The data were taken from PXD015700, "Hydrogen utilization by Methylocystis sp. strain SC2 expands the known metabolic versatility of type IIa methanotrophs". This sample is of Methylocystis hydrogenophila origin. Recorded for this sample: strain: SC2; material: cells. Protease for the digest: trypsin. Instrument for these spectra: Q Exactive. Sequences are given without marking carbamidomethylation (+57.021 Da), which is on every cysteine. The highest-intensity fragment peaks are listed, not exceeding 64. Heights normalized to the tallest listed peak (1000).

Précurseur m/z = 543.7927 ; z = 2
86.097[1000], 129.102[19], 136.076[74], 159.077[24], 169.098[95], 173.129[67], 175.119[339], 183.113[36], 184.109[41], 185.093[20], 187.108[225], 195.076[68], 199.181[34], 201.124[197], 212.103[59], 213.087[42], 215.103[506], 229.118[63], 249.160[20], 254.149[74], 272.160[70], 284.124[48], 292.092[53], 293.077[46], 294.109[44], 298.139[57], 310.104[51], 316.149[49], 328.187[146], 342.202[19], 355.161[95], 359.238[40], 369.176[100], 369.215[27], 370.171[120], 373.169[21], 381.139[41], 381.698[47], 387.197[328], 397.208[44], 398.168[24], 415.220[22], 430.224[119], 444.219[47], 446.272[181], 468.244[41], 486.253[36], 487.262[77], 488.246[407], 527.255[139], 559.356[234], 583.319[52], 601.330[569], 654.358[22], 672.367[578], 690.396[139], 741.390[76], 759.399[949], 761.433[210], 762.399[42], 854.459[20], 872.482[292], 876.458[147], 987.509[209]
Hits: {"VDLSALTPDR": 0.99}
Modified residues: none | Chemical formula: C46H79N13O17 | Explained intensity: 73% | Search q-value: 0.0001
Fragment annotation:
86.097 → imm. L/I
159.077 → int(SA)
173.129 → int(LS-28)
175.119 → y1
183.113 → int(LS-18)
185.093 → int(PD-28)
187.108 → a2
201.124 → int(LS)
213.087 → int(PD)
215.103 → b2
229.118 → int(DL)
254.149 → int(LSA-18)
272.160 → int(LSA)
298.139 → int(DLS-18)
316.149 → int(DLS)
328.187 → b3
370.171 → y3-17
387.197 → y3
397.208 → b4-18
415.220 → b4
468.244 → b5-18
486.253 → b5
488.246 → y4
583.319 → y5-18
601.330 → y5
654.358 → y6-18
672.367 → y6
741.390 → y7-18
759.399 → y7
872.482 → y8
987.509 → y9